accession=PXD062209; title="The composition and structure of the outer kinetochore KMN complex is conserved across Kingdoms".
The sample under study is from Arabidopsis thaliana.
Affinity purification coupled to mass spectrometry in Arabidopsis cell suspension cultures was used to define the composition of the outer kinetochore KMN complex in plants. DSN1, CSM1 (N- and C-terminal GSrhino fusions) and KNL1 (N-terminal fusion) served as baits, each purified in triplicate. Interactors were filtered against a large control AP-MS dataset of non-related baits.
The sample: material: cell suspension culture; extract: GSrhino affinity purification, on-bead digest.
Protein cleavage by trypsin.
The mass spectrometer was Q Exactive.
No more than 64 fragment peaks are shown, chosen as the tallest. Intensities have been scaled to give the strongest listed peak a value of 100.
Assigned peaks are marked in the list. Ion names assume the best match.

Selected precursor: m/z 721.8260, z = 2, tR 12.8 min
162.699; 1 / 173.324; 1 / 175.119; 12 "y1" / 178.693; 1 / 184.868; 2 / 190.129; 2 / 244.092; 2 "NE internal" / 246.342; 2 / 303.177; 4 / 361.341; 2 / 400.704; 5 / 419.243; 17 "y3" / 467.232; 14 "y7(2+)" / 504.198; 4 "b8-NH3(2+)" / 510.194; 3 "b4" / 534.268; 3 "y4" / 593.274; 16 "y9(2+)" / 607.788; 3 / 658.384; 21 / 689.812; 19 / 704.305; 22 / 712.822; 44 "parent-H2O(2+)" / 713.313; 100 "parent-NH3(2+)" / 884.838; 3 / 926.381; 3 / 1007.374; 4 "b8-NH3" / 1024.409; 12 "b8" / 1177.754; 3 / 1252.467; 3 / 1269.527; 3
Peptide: QEHDRNEDMIR (0.99)
Mods: none
Calculated monoisotopic mass: 1441.6368 Da
Precursor error: +0.4 ppm
Intensity explained: 70%
Neutral mass: 1441.637 Da